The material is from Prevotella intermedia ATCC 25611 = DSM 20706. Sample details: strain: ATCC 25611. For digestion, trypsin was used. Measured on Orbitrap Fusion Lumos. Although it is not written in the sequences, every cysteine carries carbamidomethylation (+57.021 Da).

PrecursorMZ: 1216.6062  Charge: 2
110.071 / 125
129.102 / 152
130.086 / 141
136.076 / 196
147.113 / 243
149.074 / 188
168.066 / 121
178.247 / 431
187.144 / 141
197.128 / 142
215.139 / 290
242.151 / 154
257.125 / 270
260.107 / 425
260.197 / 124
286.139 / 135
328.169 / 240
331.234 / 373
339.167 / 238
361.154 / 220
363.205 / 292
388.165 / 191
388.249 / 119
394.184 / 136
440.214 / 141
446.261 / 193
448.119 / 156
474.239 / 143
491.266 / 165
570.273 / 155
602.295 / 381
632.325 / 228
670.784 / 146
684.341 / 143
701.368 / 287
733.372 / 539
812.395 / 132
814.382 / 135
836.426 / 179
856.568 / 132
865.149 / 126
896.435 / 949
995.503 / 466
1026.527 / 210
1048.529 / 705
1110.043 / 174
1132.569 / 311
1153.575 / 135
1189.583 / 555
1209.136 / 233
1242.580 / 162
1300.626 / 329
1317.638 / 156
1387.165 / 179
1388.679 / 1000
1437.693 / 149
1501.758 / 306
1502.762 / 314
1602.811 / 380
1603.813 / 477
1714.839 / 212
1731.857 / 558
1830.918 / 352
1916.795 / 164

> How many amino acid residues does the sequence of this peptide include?
The peptide is 22 residues long.

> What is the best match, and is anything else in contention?
LTMQQVETIAQGHVYTGEDALK
Conf.: almost certain, 99%

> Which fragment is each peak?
[(147.113, "y1"), (260.197, "y2"), (331.234, "y3"), (446.261, "y4"), (632.325, "y6"), (733.372, "y7"), (896.435, "y8"), (995.503, "y9"), (1132.569, "y10"), (1189.583, "y11"), (1317.638, "y12"), (1388.679, "y13"), (1501.758, "y14"), (1602.811, "y15"), (1731.857, "y16"), (1830.918, "y17"), (215.139, "b2"), (474.239, "b4"), (602.295, "b5"), (701.368, "b6"), (129.102, "y1-H2O"), (130.086, "y1-NH3"), (1300.626, "y12-NH3"), (1714.839, "y16-NH3"), (197.128, "b2-H2O"), (328.169, "b3-H2O"), (684.341, "b6-NH3"), (812.395, "b7-H2O"), (1026.527, "b9-H2O"), (187.144, "a2"), (257.125, "int(QQ)"), (260.107, "int(MQ)"), (361.154, "int(TMQ)"), (388.165, "int(MQQ)"), (394.184, "int(AQGH)"), (110.071, "imm(H)"), (136.076, "imm(Y)"), (1502.762, "y14 iso1"), (1603.813, "y15 iso1")]